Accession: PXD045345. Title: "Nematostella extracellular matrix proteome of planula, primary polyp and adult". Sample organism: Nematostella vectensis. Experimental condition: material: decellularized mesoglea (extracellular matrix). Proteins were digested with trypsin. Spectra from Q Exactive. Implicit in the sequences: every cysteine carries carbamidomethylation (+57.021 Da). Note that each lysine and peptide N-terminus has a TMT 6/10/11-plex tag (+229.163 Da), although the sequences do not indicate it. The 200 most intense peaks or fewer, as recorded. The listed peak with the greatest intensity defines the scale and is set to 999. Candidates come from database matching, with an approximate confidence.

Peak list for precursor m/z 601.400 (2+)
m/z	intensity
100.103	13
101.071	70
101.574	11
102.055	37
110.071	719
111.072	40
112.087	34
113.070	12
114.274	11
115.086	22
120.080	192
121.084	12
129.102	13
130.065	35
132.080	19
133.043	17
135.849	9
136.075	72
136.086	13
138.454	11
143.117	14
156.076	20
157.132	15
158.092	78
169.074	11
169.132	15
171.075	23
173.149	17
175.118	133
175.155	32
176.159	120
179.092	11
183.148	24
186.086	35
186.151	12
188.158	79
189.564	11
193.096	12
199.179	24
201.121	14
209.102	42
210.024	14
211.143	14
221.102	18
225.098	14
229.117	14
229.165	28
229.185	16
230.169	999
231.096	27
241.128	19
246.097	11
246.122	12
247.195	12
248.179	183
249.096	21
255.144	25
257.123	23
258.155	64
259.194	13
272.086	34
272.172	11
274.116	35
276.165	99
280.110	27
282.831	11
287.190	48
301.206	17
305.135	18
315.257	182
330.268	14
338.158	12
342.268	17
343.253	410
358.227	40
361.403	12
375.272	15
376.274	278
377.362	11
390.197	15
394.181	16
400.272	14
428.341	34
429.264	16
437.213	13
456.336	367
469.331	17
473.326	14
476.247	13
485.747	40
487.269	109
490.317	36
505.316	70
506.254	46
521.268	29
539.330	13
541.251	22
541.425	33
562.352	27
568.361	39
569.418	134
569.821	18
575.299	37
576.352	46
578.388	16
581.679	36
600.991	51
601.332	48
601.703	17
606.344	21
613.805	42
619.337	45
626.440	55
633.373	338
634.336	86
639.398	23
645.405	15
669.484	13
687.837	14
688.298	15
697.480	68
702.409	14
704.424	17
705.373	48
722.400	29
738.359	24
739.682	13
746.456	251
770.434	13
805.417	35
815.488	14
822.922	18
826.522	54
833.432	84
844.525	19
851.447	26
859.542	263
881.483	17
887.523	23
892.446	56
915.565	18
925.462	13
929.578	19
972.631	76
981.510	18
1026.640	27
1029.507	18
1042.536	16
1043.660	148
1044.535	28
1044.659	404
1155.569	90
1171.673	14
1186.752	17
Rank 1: LLLGAEK
Certainty: confident, 99%
Chemical formula: C50[13C]8H102N10[15N]2O14 | Cleavages seen: 6 of 6 | Protein: Anoctamin (NEMVEDRAFT_v1g10892, A7STD6) | Neutral mass: 1200.785 Da | Order not shown by the fragments: none
Fragment matches:
376.274  y1
505.316  y2
576.352  y3
633.373  y4
746.456  y5
859.542  y6
343.253  b1
456.336  b2
569.418  b3
626.440  b4
697.480  b5
826.522  b6
315.257  a1
428.341  a2
541.425  a3
669.484  a5
102.055  E immonium
230.169  tag ion